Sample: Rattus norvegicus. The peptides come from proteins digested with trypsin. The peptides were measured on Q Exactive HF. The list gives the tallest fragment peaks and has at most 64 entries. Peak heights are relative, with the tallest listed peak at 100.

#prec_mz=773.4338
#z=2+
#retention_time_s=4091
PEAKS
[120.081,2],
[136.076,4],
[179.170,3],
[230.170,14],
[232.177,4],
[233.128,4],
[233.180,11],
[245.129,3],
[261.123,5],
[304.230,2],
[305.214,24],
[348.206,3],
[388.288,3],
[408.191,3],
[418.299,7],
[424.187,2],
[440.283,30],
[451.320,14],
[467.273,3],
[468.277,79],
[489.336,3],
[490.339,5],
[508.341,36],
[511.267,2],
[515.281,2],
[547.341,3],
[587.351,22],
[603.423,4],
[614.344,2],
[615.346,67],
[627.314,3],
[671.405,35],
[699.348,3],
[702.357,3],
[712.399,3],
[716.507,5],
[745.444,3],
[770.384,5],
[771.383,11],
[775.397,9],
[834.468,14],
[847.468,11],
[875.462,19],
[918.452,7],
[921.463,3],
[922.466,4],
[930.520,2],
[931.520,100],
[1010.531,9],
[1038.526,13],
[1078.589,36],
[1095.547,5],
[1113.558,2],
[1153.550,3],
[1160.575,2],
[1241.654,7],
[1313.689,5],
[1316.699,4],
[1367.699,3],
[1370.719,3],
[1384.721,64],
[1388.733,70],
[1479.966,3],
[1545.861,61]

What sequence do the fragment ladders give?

The precursor's neutral mass is 1544.853 Da, given m/z 773.4338 and charge 2+.

y series, C-terminal end first, starting from the mass of water plus a proton (19.018):
y1 451.320: +432.302 = K(+304.21)
y2 508.341: +57.021 = G
y3 671.405: +163.064 = Y
y4 834.468: +163.063 = Y
y5 931.520: +97.052 = P
y6 1078.589: +147.069 = F
Last y -> MH+ (whole peptide): 467.27 = Y with the terminal +304.21

We read the b series from the N-terminus, starting from a proton (1.007):
b1 468.277: +467.270 = Y with the terminal +304.21
b2 615.346: +147.069 = F
b3 712.399: +97.053 = P
b4 875.462: +163.063 = Y
b5 1038.526: +163.064 = Y
b6 1095.547: +57.021 = G
Last b -> MH+ - H2O (whole peptide): 432.30 = K(+304.21)

Sequence matched: (+304.21)-YFPYYGK(+304.21) (theoretical mass 1544.852 Da).

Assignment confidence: secure
Labelled peaks: immonium F at 120.081, immonium Y at 136.076, PY-28 internal at 233.128, FP internal at 245.129, PY internal at 261.123, tag ion at 305.214, FPY internal at 408.191, PYY internal at 424.187, a1 at 440.283, y1 at 451.320, b1 at 468.277, y2 at 508.341, a2 at 587.351, b2 at 615.346, y3 at 671.405, b3 at 712.399, y4 at 834.468, a4 at 847.468, b4 at 875.462, y5 at 931.520, a5 at 1010.531, b5 at 1038.526, y6 at 1078.589, b6 at 1095.547, precursor at 1545.861